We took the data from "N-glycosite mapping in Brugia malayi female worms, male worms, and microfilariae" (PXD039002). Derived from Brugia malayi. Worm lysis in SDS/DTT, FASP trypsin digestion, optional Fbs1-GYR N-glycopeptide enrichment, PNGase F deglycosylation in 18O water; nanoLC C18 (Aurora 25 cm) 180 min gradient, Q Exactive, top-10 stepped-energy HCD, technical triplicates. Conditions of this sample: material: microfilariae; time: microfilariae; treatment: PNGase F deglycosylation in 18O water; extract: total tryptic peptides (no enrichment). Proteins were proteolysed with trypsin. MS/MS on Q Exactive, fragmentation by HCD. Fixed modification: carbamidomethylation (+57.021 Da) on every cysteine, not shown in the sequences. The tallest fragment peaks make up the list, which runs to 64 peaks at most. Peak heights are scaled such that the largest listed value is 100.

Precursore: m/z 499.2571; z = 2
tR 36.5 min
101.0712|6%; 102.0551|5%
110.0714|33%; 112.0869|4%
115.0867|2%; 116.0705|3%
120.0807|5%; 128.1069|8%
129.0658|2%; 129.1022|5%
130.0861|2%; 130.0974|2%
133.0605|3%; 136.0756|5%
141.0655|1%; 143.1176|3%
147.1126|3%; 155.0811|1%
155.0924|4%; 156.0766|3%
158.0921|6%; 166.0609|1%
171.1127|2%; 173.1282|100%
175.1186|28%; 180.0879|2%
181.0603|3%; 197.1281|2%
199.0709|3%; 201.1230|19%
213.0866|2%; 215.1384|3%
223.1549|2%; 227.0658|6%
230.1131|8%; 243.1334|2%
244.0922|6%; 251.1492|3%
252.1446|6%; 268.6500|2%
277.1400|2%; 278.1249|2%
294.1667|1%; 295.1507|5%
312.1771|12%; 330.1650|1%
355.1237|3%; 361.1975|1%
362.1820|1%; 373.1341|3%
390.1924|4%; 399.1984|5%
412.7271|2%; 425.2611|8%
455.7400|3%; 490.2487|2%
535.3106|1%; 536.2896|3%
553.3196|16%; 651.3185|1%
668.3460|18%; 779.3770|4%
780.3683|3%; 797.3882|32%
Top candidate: SLEDQLHR
Probability correct: 0.99
Competing matches: none found
Bond coverage: 7 of 7
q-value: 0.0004
Organism: Brugia malayi
Stretches of unproven order: none
Peaks accounted for:
immonium Q	101.0712
immonium E	102.0551
immonium H	110.0714
immonium R-NH3	112.0869
y1-NH3	158.0921
a2	173.1282
y1	175.1186
b2	201.1230
internal-LE-CO	215.1384
internal-LH-CO	223.1549
internal-LE	243.1334
internal-DQ	244.0922
internal-LH	251.1492
y4-NH3++	268.6500
y2-H2O	294.1667
y2-NH3	295.1507
y2	312.1771
b3	330.1650
internal-EDQ-H2O	355.1237
internal-EDQ	373.1341
y6-H2O++	390.1924
y6++	399.1984
y3	425.2611
y7++	455.7400
precursor-H2O++	490.2487
y4-H2O	535.3106
y4-NH3	536.2896
y4	553.3196
y5-NH3	651.3185
y5	668.3460
y6-H2O	779.3770
y6-NH3	780.3683
y6	797.3882